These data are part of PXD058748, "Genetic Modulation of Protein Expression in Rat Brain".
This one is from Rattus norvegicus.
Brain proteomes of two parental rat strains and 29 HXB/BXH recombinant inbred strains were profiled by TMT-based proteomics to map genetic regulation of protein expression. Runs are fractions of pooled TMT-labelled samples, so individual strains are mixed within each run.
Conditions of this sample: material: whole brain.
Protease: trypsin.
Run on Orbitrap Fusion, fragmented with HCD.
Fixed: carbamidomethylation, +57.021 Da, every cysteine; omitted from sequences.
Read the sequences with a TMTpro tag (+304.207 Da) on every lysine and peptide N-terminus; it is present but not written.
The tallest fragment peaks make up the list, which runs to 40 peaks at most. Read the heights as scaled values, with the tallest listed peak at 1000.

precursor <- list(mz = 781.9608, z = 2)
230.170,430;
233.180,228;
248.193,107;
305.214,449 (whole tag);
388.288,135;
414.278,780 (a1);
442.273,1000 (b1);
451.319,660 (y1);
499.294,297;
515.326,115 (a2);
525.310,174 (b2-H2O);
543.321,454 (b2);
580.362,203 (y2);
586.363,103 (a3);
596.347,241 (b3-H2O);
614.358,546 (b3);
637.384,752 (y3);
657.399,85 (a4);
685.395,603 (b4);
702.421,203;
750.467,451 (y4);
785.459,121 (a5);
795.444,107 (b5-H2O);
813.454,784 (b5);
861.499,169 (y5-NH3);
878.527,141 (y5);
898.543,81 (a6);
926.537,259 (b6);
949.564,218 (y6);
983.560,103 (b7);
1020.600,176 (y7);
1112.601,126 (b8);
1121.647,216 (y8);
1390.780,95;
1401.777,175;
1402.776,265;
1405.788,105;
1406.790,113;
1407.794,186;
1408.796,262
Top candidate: HTAAQLGEK
Posterior probability: 99%
Elemental formula: C56[13C]14H117N15[15N]4O20
Mass error: -0.2 ppm
Share of listed intensity explained: 78%
Bonds covered: 8 of 8
Measured neutral mass: 1561.907 Da